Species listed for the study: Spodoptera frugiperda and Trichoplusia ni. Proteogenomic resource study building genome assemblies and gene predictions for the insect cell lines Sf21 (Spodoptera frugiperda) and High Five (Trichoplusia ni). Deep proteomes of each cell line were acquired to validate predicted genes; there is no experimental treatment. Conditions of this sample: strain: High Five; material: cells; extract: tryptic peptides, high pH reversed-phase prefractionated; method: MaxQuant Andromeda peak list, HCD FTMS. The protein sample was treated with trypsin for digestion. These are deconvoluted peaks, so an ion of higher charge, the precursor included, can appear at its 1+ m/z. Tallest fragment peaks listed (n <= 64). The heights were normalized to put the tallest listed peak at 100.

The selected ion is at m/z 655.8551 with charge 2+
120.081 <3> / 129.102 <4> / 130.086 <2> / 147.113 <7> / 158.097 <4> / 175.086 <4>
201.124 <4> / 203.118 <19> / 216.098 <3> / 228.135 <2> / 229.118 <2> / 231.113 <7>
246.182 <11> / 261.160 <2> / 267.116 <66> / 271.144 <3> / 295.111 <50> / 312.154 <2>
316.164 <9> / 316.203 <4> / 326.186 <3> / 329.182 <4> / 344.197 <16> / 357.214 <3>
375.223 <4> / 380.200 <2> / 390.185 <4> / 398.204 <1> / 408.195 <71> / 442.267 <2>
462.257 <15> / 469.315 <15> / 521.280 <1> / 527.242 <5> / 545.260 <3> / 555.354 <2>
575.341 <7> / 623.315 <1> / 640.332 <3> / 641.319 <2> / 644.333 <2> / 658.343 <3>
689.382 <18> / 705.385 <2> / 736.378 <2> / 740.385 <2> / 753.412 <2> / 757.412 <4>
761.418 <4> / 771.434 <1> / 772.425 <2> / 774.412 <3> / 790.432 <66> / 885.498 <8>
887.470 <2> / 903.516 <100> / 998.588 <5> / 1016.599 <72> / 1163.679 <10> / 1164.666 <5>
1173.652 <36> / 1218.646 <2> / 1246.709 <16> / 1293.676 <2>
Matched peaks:
- 120.081: imm F
- 129.102: y1-H2O
- 130.086: y1-NH3
- 147.113: y1
- 201.124: internal-LS
- 216.098: internal-TN
- 228.135: internal-NL
- 229.118: internal-EV
- 231.113: b2-CH4SO
- 246.182: y2
- 261.160: internal-FL
- 267.116: a2
- 295.111: b2
- 329.182: internal-LTN
- 344.197: b3-CH4SO
- 357.214: y3-H2O
- 375.223: y3
- 380.200: a3
- 390.185: b3-H2O
- 408.195: b3
- 442.267: internal-LLTN
- 462.257: y4
- 521.280: b4
- 575.341: y5
- 689.382: y6
- 736.378: b6
- 772.425: y7-H2O
- 790.432: y7
- 885.498: y8-H2O
- 903.516: y8
- 998.588: y9-H2O
- 1016.599: y9
- 1163.679: y10
Possible peptides: {"M[+15.9949]FLLTNLSEVK": 0.99}
Modifications: oxidation on M1
Elemental formula: C59H99N13O18S
Calculated monoisotopic mass: 1309.6952 Da
Matched intensity: 78%
Cleavages seen: 10 of 10
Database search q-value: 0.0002
Source protein: Prefoldin subunit 1 (LOC113495979, A0A7E5VR98)
Precursor neutral mass: 1309.696 Da
Order not shown by the fragments: none